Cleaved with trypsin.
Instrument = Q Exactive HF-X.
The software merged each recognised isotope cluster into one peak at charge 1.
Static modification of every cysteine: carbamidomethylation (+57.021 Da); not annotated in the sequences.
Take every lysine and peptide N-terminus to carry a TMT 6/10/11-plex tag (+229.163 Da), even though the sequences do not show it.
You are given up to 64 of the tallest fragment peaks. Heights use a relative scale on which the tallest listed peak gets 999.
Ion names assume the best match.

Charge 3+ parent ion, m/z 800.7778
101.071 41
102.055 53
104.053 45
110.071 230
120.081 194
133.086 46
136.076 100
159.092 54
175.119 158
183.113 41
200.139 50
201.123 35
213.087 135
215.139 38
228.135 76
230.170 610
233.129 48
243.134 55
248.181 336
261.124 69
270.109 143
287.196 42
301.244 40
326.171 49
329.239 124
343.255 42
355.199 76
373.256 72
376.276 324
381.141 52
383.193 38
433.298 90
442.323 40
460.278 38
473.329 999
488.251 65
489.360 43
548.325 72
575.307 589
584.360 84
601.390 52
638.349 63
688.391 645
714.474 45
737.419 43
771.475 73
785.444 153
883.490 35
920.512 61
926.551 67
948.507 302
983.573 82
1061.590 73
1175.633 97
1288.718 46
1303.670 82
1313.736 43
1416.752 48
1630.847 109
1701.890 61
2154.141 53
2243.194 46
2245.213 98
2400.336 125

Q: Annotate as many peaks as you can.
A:
376.276: y_1
473.329: y_2
601.390: y_3
714.474: y_4
926.551: y_6
983.573: y_7
329.239: b_1
460.278: b_2
575.307: b_3
688.391: b_4
785.444: b_5
948.507: b_6
1061.590: b_7
1175.633: b_8
1288.718: b_9
584.360: y_3-NH3
301.244: a_1
920.512: a_6
2400.336: prec
200.139: internal LN-CO
213.087: internal PD
215.139: internal LE-CO
228.135: internal LN
233.129: internal PY-CO
243.134: internal LE
261.124: internal PY
270.109: internal GPD
326.171: internal DIP
383.193: internal GPDL
488.251: internal PYLN
101.071: immonium Q
102.055: immonium E
104.053: immonium M
136.076: immonium Y
230.170: intact tag

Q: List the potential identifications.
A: VMDIPYLNLEGPDLQPK
Certainty: 99%

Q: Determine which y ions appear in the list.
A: y1, y2, y3, y4, y6 and y7.

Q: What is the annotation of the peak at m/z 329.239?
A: m/z 329.239 is labelled b_1, which refers to the first residue (V), charge 1+.